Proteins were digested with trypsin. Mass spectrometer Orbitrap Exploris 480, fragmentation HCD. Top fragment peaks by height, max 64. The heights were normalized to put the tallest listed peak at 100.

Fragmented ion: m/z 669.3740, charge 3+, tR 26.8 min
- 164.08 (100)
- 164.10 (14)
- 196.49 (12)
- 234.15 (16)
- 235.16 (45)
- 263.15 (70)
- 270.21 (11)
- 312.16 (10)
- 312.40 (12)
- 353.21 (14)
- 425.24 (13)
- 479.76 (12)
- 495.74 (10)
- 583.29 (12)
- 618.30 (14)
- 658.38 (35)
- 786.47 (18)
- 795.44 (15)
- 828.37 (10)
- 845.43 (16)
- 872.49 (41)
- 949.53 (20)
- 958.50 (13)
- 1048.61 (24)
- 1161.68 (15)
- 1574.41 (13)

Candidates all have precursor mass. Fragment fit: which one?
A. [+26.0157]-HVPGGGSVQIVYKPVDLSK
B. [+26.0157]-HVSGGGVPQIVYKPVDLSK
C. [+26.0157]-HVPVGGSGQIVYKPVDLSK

The answer is A, [+26.0157]-HVPGGGSVQIVYKPVDLSK.

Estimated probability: 85%
Explained peaks: 164.08 -> b1, 234.15 -> y2, 235.16 -> a2, 263.15 -> b2, 312.16 -> int(PVD), 425.24 -> int(PVDL), 479.76 -> b10++, 618.30 -> b7, 658.38 -> y6, 786.47 -> y7, 795.44 -> y15++, 845.43 -> b9, 872.49 -> y17++, 949.53 -> y8, 958.50 -> b10, 1048.61 -> y9, 1161.68 -> y10